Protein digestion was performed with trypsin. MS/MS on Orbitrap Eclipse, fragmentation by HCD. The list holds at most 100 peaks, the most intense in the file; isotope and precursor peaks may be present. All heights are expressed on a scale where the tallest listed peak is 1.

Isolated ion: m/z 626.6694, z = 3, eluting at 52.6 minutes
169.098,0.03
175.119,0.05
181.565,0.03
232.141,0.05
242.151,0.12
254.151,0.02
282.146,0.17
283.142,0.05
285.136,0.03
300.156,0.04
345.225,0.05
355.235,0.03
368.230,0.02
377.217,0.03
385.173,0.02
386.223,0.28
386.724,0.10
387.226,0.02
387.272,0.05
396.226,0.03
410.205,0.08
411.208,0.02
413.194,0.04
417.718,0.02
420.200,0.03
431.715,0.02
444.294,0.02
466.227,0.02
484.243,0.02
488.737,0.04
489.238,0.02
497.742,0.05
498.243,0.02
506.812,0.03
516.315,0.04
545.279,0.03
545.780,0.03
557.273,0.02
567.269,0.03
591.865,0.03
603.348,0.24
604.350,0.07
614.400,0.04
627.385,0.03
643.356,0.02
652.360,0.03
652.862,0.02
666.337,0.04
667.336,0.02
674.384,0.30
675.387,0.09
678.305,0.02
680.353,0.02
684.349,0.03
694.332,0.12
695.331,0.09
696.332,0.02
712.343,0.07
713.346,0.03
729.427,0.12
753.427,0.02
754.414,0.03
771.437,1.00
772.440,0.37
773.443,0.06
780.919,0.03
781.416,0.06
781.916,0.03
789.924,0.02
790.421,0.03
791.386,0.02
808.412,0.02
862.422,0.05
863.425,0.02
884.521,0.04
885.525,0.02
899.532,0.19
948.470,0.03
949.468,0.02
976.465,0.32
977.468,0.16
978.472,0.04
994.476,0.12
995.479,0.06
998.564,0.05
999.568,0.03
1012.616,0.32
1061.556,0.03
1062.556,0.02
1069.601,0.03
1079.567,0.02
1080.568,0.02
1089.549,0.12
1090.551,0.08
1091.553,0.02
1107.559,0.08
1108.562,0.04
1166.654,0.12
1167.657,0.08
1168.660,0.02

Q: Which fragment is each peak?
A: internal-PA at 169.098, y1 at 175.119, b2-H2O at 282.146, internal-PAN at 283.142, internal-FH at 285.136, b2 at 300.156, y7-H2O++ at 377.217, internal-PASE at 385.173, y7++ at 386.223, y7++ isotope at 386.724, y7++ 2nd isotope at 387.226, y3 at 387.272, internal-PANL at 396.226, b3-H2O at 410.205, b3-H2O isotope at 411.208, internal-QFH at 413.194, internal-HPAN at 420.200, b7-H2O++ at 431.715, internal-PASEV at 484.243, b8-H2O++ at 488.737, b8-H2O++ isotope at 489.238, b8++ at 497.742, b8++ isotope at 498.243, y4 at 516.315, b9-H2O++ at 545.279, b9-H2O++ isotope at 545.780, b4-H2O at 557.273, y5 at 603.348, y5 isotope at 604.350, y12-H2O++ at 643.356, y12++ at 652.360, y12++ isotope at 652.862, y6 at 674.384, y6 isotope at 675.387, a5 at 684.349, b5-H2O at 694.332, b5-H2O isotope at 695.331, b5-H2O 2nd isotope at 696.332, b5 at 712.343, b5 isotope at 713.346, y7-H2O at 753.427, y7-NH3 at 754.414, y7 at 771.437, y7 isotope at 772.440, y7 2nd isotope at 773.443, y14-H2O++ at 780.919, y14-NH3++ at 781.416, y14-NH3++ isotope at 781.916, y14++ at 789.924, y14++ isotope at 790.421, b6-H2O at 791.386, b7-H2O at 862.422, b7-H2O isotope at 863.425, y8 at 884.521, y8 isotope at 885.525, b8-H2O at 976.465, b8-H2O isotope at 977.468, b8-H2O 2nd isotope at 978.472, b8 at 994.476, b8 isotope at 995.479, y9 at 998.564, y9 isotope at 999.568, y10 at 1069.601, a9 at 1079.567, a9 isotope at 1080.568, b9-H2O at 1089.549, b9-H2O isotope at 1090.551, b9-H2O 2nd isotope at 1091.553, b9 at 1107.559, b9 isotope at 1108.562, y11 at 1166.654, y11 isotope at 1167.657, y11 2nd isotope at 1168.660

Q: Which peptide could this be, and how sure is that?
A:
- EK(+42.01)QFHPANLPASEVLR	high

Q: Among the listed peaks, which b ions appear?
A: b2, b5, b8 and b9.

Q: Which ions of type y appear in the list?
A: y1, y3, y4, y5, y6, y7, y8, y9, y10, y11, y12 and y14.